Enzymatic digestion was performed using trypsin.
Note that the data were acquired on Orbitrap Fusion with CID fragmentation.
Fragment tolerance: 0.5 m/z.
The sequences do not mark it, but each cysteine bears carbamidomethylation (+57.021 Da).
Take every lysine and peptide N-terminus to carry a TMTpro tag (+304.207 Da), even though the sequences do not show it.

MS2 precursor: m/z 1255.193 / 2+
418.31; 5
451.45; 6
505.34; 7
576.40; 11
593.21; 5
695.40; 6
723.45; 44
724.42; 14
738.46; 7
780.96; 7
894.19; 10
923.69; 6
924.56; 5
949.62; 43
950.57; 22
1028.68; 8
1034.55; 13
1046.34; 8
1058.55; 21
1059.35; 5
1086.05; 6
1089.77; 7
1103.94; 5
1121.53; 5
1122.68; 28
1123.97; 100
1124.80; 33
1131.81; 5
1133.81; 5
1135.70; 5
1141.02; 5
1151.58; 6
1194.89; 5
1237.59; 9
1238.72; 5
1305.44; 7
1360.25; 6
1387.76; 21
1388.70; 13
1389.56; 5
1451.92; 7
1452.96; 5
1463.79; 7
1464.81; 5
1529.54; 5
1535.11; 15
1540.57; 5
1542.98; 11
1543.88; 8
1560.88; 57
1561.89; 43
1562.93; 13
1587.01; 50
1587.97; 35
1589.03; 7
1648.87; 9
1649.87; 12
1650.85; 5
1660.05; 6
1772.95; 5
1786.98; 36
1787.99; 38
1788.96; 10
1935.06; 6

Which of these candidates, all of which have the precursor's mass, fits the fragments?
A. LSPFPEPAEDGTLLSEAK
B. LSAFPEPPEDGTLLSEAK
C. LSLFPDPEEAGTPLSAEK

Best fit: B
The number of matched b and y ions is 9 for A, 16 for B and 6 for C.

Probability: 0.99
Fragment matches: y12 = 1560.88 | b4 = 723.45 | y12 isotope = 1561.89 | b6 = 949.62 | y14 isotope = 1787.99 | y14 = 1786.98 | y8 = 1122.68 | b6 isotope = 950.57 | b10 = 1387.76 | b4 isotope = 724.42 | b10 isotope = 1388.70 | b3 = 576.40 | y14 2+ = 894.19 | y9 = 1237.59 | b7-H2O = 1028.68 | y4 = 738.46 | y12 2+ = 780.96 | y11 = 1463.79 | a4 = 695.40 | y1 = 451.45 | y11 isotope = 1464.81 | y9 isotope = 1238.72 | b1 = 418.31